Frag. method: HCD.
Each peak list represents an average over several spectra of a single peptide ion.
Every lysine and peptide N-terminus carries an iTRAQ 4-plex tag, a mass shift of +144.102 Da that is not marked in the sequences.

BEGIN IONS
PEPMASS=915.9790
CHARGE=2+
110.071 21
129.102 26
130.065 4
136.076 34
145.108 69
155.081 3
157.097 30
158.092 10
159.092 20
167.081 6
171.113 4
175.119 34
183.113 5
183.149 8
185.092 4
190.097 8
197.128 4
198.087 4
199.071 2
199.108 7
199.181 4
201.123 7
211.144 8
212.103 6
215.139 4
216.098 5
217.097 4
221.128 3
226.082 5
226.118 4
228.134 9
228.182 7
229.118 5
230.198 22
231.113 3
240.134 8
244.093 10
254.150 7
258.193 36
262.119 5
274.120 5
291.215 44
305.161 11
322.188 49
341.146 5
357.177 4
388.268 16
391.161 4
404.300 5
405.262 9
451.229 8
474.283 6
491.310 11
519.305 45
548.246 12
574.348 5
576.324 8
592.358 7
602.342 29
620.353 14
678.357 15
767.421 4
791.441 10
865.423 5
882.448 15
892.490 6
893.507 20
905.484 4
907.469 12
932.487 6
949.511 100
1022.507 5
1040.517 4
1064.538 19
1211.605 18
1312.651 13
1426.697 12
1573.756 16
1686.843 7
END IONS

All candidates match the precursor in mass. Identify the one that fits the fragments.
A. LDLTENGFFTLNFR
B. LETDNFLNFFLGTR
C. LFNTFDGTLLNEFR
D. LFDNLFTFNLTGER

C
Counting the matched b and y ions gives 4 for A, 3 for B, 19 for C and 5 for D.

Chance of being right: 0.99
Explained peaks: 145.108 (whole tag), 158.092 (y1-NH3), 175.119 (y1), 197.128 (internal TL-H2O), 198.087 (internal NT-H2O), 215.139 (internal TL), 216.098 (internal NT), 226.082 (internal NE-H2O), 228.134 (internal LN), 230.198 (a1), 244.093 (internal NE), 258.193 (b1), 262.119 (internal FN), 305.161 (y2-NH3), 322.188 (y2), 357.177 (internal LNE), 391.161 (internal NEF), 405.262 (b2), 451.229 (y3), 491.310 (a3), 519.305 (b3), 548.246 (y4-NH3), 592.358 (a4), 602.342 (b4-H2O), 620.353 (b4), 678.357 (y5), 767.421 (b5), 791.441 (y6), 865.423 (b6-NH3), 882.448 (b6), 892.490 (y7), 907.469 (prec-NH3++), 932.487 (y8-NH3), 949.511 (y8), 1022.507 (b8-H2O), 1040.517 (b8), 1064.538 (y9), 1211.605 (y10), 1312.651 (y11), 1426.697 (y12), 1573.756 (y13)